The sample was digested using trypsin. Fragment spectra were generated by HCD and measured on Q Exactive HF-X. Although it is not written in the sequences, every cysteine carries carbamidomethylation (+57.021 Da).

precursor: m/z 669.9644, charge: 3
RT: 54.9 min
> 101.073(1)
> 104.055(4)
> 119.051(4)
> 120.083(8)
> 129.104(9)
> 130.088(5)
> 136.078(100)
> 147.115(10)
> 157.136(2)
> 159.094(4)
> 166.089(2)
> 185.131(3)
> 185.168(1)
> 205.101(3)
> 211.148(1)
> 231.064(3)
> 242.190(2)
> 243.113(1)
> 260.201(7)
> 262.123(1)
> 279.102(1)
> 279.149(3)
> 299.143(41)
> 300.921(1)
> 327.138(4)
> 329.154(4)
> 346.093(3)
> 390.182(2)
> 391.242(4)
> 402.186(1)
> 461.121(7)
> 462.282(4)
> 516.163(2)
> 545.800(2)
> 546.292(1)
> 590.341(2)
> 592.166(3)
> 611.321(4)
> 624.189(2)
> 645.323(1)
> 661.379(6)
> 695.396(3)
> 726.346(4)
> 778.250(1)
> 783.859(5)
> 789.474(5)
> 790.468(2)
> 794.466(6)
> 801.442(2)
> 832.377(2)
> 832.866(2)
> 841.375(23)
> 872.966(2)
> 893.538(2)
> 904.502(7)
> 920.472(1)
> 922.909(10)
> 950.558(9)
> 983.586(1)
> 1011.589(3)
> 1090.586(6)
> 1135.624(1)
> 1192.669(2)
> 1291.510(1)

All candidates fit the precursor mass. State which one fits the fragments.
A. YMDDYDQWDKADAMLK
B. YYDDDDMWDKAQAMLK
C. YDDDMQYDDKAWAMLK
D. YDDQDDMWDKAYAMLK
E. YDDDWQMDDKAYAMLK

B. Compare the matched b and y ions: 5 for A, 16 for B, 6 for C, 6 for D and 6 for E.

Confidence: confident, 99%
Peak assignments: 101.073 -> immonium Q | 104.055 -> immonium M | 129.104 -> y1-H2O | 130.088 -> y1-NH3 | 136.078 -> immonium Y | 147.115 -> y1 | 159.094 -> immonium W | 231.064 -> int DD | 242.190 -> y2-H2O | 260.201 -> y2 | 279.102 -> int YD | 299.143 -> a2 | 327.138 -> b2 | 346.093 -> int DDD | 391.242 -> y3 | 402.186 -> int AQAM | 461.121 -> int DDDD | 462.282 -> y4 | 545.800 -> y9++ | 590.341 -> y5 | 611.321 -> y10++ | 661.379 -> y6 | 726.346 -> y12++ | 783.859 -> y13++ | 789.474 -> y7 | 832.377 -> y14-H2O++ | 832.866 -> y14-NH3++ | 841.375 -> y14++ | 904.502 -> y8 | 922.909 -> y15++ | 1090.586 -> y9